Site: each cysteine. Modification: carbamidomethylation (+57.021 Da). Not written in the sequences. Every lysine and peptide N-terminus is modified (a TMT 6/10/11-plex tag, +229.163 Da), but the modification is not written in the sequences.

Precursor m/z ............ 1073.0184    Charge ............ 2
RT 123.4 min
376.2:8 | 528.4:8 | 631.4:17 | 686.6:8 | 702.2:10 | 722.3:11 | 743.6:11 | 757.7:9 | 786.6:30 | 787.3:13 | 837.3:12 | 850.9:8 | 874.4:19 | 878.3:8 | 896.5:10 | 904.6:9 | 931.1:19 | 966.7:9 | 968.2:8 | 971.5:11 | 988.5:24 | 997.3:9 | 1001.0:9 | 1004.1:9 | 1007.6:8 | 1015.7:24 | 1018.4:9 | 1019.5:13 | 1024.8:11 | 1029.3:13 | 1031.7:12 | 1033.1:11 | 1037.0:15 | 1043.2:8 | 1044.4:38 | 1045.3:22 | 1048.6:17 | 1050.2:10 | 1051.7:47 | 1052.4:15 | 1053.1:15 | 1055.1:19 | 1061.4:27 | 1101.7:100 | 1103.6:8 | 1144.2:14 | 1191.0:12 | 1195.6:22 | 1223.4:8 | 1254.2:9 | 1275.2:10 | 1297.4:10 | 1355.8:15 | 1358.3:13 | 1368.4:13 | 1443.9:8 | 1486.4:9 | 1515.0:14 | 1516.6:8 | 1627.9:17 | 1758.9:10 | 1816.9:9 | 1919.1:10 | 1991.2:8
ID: VAQTGGMNIPNMALMCAH (0.99)
Modifications: only the fixed ones
Formula: C86[13C]4H150N25[15N]O26S4
Mass error: +1.0 ppm
Backbone bonds with an ion: 13 of 17
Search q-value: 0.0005
Protein: Fascin-like domain-containing protein (PAPYR_8497, A0ABQ8UF56)
Taxon: Paratrimastix pyriformis
Peaks accounted for: 528.4: b3 | 631.4: y5 | 686.6: b5 | 702.2: y6 or y12++ | 743.6: b6 | 874.4: b7 | 971.5: b8-NH3 | 988.5: b8 | 1044.4: y9 | 1045.3: y9 iso1 | 1101.7: b9 | 1443.9: b12 | 1515.0: b13 | 1516.6: y14 | 1627.9: b14 | 1758.9: b15 | 1816.9: y17 | 1919.1: b16

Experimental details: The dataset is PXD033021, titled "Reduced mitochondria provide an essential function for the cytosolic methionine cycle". The biological source of the sample is Paratrimastix pyriformis. The study maps the subcellular proteome of the free-living anaerobic flagellate Paratrimastix pyriformis, which has reduced mitochondria, using LOPIT. Differential centrifugation fractions were TMT-labelled, pooled into one multiplex and split into high-pH reversed-phase fractions, to assign proteins to organelles including those of one-carbon folate metabolism. The sample: material: cells; tmt channels: differential centrifugation subcellular fractions (LOPIT). Protease used: trypsin. MS2 spectra: CID, acquired on Orbitrap Fusion. Fragments were measured at unit resolution, so match them within 0.5 m/z.